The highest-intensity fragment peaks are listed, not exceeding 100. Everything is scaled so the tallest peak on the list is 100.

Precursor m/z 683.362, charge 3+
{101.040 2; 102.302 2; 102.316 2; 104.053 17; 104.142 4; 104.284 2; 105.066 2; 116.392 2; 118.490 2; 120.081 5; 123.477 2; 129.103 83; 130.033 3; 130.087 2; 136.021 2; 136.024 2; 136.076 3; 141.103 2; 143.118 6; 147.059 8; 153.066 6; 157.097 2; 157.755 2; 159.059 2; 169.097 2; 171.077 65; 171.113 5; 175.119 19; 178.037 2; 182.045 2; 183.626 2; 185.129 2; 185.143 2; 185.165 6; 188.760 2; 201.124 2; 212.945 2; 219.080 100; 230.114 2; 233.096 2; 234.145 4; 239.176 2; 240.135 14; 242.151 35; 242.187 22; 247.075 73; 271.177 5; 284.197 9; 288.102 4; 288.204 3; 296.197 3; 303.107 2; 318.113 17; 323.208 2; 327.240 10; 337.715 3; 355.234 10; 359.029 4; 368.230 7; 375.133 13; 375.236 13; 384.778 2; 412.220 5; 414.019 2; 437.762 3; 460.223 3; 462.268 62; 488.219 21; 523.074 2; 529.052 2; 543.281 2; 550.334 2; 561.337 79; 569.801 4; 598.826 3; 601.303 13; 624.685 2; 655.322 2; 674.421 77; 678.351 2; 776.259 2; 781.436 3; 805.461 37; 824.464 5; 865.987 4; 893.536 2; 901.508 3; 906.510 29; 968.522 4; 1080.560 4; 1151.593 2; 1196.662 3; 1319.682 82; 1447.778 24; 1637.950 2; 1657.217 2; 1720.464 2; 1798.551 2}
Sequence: DMAGLLKPAAC[+71.0371]TMLVSSLR
Reliability: fair, 75%
Labelled peaks:
175.12	y1
288.20	y2
375.24	y3
462.27	y4
561.34	y5
674.42	y6
337.72	y6^2
805.46	y7
906.51	y8
1080.56	y9
1151.59	y10
1319.68	y12
1447.78	y13
865.99	y16^2
901.51	y17^2
247.08	b2
318.11	b3
375.13	b4
488.22	b5
601.30	b6
968.52	b10
271.18	y2-NH3
219.08	a2
460.22	a5
141.10	int. PA-CO
143.12	int. GL-CO
169.10	int. PA
171.11	int. GL
201.12	int. SL
233.10	int. TM
240.14	int. PAA
242.15	int. AGL
242.19	int. LK
284.20	int. GLL
355.23	int. AGLL
368.23	int. KPAA
104.05	M immonium

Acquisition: The sample was sourced from Mus musculus. Proteins were proteolysed with trypsin. What were the spectra measured on? Q Exactive HF. Processing: isotope clusters collapsed and converted to charge 1; other peaks left as measured.